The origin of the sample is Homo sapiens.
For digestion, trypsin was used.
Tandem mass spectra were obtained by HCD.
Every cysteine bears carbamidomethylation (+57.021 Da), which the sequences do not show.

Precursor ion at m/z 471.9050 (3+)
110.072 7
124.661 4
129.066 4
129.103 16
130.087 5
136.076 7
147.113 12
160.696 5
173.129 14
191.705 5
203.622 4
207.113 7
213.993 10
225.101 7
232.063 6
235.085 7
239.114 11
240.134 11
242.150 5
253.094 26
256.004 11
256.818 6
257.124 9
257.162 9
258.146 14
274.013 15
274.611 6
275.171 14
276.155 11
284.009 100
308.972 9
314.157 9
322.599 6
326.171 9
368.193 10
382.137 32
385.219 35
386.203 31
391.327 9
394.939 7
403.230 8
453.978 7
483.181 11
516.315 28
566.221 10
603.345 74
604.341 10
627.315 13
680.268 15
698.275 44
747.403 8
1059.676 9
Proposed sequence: N(deam)HETTNLSIQQK
Assignment confidence: near certain, 99%
Modifications: deamidation on N1
Molecular formula: C58H96N18O23
Monoisotopic mass: 1412.6896 Da
Share of listed intensity explained: 55%
From protein: Sentrin-specific protease 6 (SENP6, Q9GZR1)
Taxon: Homo sapiens
Measured neutral mass: 1412.693 Da
Annotation: 147.113 (y1) | 275.171 (y2) | 403.230 (y3) | 516.315 (y4) | 603.345 (y5) | 253.094 (b2) | 382.137 (b3) | 483.181 (b4) | 698.275 (b6) | 129.103 (y1-H2O) | 130.087 (y1-NH3) | 257.162 (y2-H2O) | 258.146 (y2-NH3) | 385.219 (y3-H2O) | 386.203 (y3-NH3) | 235.085 (b2-H2O) | 566.221 (b5-H2O) | 680.268 (b6-H2O) | 225.101 (a2) | 242.150 (int IQ) | 257.124 (int QQ) | 110.072 (imm H)